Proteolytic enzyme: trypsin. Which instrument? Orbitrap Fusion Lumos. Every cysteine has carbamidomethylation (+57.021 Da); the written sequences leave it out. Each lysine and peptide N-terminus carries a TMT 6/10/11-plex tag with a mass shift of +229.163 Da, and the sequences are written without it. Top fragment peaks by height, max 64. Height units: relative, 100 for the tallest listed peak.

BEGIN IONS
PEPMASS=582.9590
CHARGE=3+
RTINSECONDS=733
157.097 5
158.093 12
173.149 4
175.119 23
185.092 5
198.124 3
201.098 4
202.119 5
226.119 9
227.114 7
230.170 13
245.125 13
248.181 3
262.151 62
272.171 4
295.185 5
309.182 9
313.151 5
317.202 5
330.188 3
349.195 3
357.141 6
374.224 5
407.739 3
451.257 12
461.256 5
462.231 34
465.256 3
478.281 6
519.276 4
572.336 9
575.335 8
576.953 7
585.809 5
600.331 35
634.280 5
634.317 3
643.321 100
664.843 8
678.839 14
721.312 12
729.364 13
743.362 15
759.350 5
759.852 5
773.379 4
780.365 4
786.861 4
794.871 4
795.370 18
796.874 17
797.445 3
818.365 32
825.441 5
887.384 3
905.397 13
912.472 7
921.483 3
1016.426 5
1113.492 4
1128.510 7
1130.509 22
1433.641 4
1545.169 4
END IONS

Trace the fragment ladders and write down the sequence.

The uncharged mass of the precursor at m/z 582.9590 (3+) is 1745.855 Da.

Beginning at water plus a proton (19.018), read the y ions from the C-terminus:
y1 175.119: +156.101 = R
y2 262.151: +87.032 = S
y4 462.231: +200.080 = maybe A + E; order not shown
y6 634.280: +172.049 = maybe D + G; order not shown
y7 721.312: +87.032 = S
y8 818.365: +97.053 = P
y9 905.397: +87.032 = S
y11 1130.509: +225.112 = maybe P + Q; order not shown
Last y ion to MH+: 616.35 = residues left unassigned

b-ion series, N-terminus onward, starting at 1.007 (a proton):
b1 317.202: +316.195 = S with the terminal +229.16
b2 374.224: +57.022 = G
b3 461.256: +87.032 = S

b 461.256 plus y 1130.509 differs from the neutral mass plus two protons by 156.10 = R

The steps fix SGSR[225.112]SPS[172.049][200.080]SR, where a mass stands for residues that they leave open.

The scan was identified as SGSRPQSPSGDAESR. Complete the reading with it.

Gap 225.112 -> PQ (225.111)
Gap 172.049 -> GD (172.048)
Gap 200.080 -> AE (200.080)
Total: 1745.850 Da calculated, 1745.855 Da from the precursor.

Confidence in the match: 0.99
Peak assignments: 157.097 -> internal-SP-CO | 158.093 -> y1-NH3 | 175.119 -> y1 | 185.092 -> internal-SP | 198.124 -> internal-PQ-CO | 226.119 -> internal-PQ | 230.170 -> tag ion | 245.125 -> y2-NH3 | 262.151 -> y2 | 309.182 -> b4^2 | 313.151 -> internal-PQS | 317.202 -> b1 | 349.195 -> b5-NH3^2 | 357.141 -> internal-PSGD | 374.224 -> b2 | 461.256 -> b3 | 462.231 -> y4 | 465.256 -> b7^2 | 576.953 -> p-H2O^3 | 585.809 -> b10^2 | 600.331 -> b4-NH3 | 634.280 -> y6 | 634.317 -> b11-H2O^2 | 643.321 -> b11^2 | 678.839 -> b12^2 | 721.312 -> y7 | 743.362 -> b13^2 | 818.365 -> y8 | 825.441 -> b6-NH3 | 887.384 -> y9-H2O | 905.397 -> y9 | 912.472 -> b7-NH3 | 1016.426 -> y10-NH3 | 1113.492 -> y11-NH3 | 1130.509 -> y11